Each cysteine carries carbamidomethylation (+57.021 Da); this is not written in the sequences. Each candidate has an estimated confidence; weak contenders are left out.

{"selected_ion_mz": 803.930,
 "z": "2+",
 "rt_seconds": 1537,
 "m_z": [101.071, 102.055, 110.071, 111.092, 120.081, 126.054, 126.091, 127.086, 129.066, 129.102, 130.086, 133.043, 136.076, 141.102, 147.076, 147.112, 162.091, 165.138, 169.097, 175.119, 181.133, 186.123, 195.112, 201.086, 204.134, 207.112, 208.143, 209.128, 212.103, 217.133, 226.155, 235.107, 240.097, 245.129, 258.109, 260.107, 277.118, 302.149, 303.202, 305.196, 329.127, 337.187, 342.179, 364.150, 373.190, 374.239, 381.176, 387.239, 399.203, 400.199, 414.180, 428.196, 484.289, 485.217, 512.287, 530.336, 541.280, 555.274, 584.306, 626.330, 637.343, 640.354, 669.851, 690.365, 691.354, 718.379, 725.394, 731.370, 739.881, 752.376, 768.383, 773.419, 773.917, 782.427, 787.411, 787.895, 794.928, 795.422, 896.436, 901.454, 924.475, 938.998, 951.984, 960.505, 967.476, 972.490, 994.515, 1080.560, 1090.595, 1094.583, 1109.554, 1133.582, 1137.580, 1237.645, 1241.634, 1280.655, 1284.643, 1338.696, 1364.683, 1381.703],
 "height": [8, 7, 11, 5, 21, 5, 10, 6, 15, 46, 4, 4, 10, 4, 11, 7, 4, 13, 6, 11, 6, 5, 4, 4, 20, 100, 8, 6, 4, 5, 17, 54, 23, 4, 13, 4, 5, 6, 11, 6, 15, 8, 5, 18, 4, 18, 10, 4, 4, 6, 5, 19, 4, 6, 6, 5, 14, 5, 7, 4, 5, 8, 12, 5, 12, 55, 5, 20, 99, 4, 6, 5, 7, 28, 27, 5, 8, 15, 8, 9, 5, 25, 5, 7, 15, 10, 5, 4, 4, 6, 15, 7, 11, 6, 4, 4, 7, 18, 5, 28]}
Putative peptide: KPPFGIAQMGK[Carbamyl]SFR, probability 0.80; something unlisted, probability 0.20
Precursor neutral mass: 1605.845 Da
Peak labels: 739.881 = y13²⁺; 1381.703 = y12; 120.081 = imm(F); 731.370 = y13-NH3²⁺; 226.155 = b2; 795.422 = prec-NH3²⁺; 967.476 = y8; 691.354 = y12²⁺; 175.119 = y1; 1137.580 = y10; 208.143 = b2-H2O; 101.071 = imm(Q); 896.436 = y7; 794.928 = prec-H2O²⁺; 1284.643 = y11; 768.383 = y6; 209.128 = b2-NH3; 302.149 = internal PFG; 512.287 = internal PPFGI; 305.196 = b3-H2O; 1364.683 = y12-NH3; 637.343 = y5; 342.179 = internal PPF; 399.203 = internal PPFG; 1080.560 = y9

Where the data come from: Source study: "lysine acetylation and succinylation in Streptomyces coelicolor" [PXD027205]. Organism: Streptomyces coelicolor. Sample conditions: strain: M145; material: mycelium cells; medium: TSB with 50 mM glucose; time: log phase, 2 days. Protease: trypsin. Instrument: Q Exactive HF-X; fragmentation: HCD.